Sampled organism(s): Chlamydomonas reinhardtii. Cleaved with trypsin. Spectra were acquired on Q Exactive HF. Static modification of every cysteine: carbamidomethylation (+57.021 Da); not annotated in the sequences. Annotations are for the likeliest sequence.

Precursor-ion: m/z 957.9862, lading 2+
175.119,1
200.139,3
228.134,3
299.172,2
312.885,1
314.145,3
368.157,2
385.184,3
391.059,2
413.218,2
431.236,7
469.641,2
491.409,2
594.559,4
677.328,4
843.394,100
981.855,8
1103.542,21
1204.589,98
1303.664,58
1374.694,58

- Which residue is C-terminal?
  Arginine, R.

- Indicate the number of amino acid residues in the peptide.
  The peptide is 18 residues long.

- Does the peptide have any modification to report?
  No modification to report.

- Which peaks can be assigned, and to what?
  843.394  y8+
1204.589  y11+
1374.694  y13+
1303.664  y12+
1103.542  y10+
431.236  y4+
228.134  b2+
385.184  internal-ANQA
200.139  a2+
314.145  internal-ANQ
413.218  b4+
299.172  b3+
175.119  y1+

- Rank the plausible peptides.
  NIANQAVTFIPAEDQAGR [99%]